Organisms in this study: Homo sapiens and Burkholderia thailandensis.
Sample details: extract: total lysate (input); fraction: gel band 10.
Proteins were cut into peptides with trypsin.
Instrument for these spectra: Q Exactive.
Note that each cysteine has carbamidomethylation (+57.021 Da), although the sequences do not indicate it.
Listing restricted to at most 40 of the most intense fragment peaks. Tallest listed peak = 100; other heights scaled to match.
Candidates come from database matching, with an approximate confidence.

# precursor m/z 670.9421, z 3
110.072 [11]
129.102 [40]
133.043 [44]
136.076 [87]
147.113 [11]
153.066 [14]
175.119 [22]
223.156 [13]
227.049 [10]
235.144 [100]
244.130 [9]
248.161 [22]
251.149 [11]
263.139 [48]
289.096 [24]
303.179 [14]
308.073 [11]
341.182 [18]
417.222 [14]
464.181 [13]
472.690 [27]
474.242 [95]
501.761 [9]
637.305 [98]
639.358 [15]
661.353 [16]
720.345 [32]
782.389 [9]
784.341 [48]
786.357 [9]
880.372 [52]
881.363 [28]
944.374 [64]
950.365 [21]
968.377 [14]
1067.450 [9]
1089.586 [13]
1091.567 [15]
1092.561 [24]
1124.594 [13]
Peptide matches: {"YVAGCQSDSVCM(+15.99)YGNQR": 0.99}
Mods: oxidation on M12
Molecular formula: C80H123N25O30S3
Calculated mass: 2009.8030 Da
Error: +0.7 ppm
Bonds covered: 9 of 16
Taxon: Burkholderia thailandensis
Residues whose order the peaks leave open: Y1-V2, A3-S9
Assigned peaks: 133.043 -> imm(C(cam)), 136.076 -> imm(Y), 175.119 -> y1, 235.144 -> a2, 263.139 -> b2, 289.096 -> internal CQ, 303.179 -> y2, 308.073 -> internal CM(+15.99), 417.222 -> y3, 464.181 -> y7-NH3++, 472.690 -> y7++, 474.242 -> y4, 637.305 -> y5, 720.345 -> y6-CH4SO, 784.341 -> y6, 880.372 -> y7-CH4SO, 944.374 -> y7, 950.365 -> b9-H2O, 968.377 -> b9, 1067.450 -> b10